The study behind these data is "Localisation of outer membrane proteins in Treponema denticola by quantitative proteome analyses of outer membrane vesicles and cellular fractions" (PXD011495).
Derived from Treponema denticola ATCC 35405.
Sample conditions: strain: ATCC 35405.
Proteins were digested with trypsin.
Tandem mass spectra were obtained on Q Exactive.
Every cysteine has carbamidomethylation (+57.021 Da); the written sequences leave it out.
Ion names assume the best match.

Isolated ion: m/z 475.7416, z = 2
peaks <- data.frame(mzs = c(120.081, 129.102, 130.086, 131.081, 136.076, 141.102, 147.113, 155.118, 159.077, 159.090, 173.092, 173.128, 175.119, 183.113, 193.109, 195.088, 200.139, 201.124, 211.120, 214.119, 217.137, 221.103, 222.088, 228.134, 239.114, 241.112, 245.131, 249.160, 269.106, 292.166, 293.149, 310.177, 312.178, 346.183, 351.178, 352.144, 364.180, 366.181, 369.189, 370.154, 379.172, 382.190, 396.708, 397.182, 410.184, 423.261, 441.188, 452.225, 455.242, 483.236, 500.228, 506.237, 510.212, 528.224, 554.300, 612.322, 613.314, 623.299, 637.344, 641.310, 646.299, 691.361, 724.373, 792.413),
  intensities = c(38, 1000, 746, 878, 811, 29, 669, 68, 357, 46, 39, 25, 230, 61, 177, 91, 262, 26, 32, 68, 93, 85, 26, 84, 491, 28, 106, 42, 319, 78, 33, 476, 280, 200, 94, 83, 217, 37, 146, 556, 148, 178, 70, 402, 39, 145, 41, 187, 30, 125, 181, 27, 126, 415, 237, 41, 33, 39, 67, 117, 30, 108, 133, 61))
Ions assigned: y1 = 147.113, y2 = 310.177, y3 = 423.261, y4 = 554.300, y5 = 691.361, y5^2 = 346.183, y6 = 792.413, y6^2 = 396.708, b2 = 159.077, b4 = 397.182, b5 = 528.224, b6 = 641.310, y1-H2O = 129.102, y1-NH3 = 130.086, y2-H2O = 292.166, y2-NH3 = 293.149, b4-H2O = 379.172, b5-H2O = 510.212, b6-H2O = 623.299, a2 = 131.081, a4 = 369.189, a5 = 500.228, a6 = 613.314, int(AT) = 173.092, int(TH-CO) = 211.120, int(MI-CO) = 217.137, int(TH-H2O) = 221.103, int(TH) = 239.114, int(HM-CO) = 241.112, int(MI) = 245.131, int(HM) = 269.106, int(THM-H2O) = 352.144, int(THM) = 370.154, int(HMI) = 382.190, int(ATHM) = 441.188, int(THMI) = 483.236, immonium Y = 136.076
What it could be:
1) SATHMIYK: 99%
Mods: none
Molecular formula: C42H67N11O12S
Precursor mass error: -0.5 ppm
Bonds covered: 6 of 7
Protein: Dihydrolipoyl dehydrogenase (lpdA, Q73M80)
Species: Treponema denticola
Residues whose order the peaks leave open: S1-A2